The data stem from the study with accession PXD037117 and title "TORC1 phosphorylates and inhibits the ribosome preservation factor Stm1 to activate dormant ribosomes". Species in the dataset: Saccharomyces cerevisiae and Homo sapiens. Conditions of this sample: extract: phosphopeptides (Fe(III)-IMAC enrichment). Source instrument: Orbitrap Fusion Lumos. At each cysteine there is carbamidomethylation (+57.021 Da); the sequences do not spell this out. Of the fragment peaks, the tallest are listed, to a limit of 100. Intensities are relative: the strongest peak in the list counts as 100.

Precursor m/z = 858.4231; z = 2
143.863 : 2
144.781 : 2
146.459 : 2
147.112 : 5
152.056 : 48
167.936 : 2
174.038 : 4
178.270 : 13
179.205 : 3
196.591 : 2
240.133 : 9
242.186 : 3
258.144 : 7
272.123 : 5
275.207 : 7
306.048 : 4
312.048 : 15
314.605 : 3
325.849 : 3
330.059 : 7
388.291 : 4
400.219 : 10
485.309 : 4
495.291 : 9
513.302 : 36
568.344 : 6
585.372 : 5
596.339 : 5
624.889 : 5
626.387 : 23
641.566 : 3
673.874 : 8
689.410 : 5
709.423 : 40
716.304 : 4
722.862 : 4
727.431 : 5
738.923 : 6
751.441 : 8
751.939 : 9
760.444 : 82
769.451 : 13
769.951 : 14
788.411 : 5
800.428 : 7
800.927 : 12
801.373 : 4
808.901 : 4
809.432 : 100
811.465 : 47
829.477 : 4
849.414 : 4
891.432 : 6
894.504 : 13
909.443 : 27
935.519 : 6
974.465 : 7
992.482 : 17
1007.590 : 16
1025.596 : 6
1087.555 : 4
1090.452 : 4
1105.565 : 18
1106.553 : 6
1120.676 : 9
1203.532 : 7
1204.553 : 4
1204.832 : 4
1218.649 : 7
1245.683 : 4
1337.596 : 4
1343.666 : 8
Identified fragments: prec-98^2 = 809.432; y(7)-98 = 811.465; b(7)-98 = 709.423; b(5) = 513.302; y(7) = 909.443; b(6) = 626.387; y(9)-98 = 1105.565; y(8)-98 = 992.482; b(4) = 400.219; b(5)-18 = 495.291; int(EK-18) = 240.133; y(11)-98^2 = 673.874; b(12)-98 = 1343.666; int(EK) = 258.144; y(2) = 275.207; y(10)-98 = 1218.649; y(9) = 1203.532; y(7)-18 = 891.432; b(9)-98 = 935.519; y(9)-98 isotope = 1106.553; y(1) = 147.112; b(3) = 272.123; y(5)-98 = 585.372; y(11)^2 = 722.862; prec-18^2 = 849.414; y(8) = 1090.452; y(9) isotope = 1204.553; a(5) = 485.309; y(3) = 388.291; int(KI) = 242.186
Potential peptides:
* AAEKILT[Phospho]PES[Phospho]QLKK | secure
Mods: phosphorylation on T7 and phosphorylation on S10
Molecular formula: C69H124N18O28P2
Theoretical neutral mass: 1714.8308 Da
Mass error: +0.5 ppm
Intensity explained: 54%
Bond coverage: 8 of 13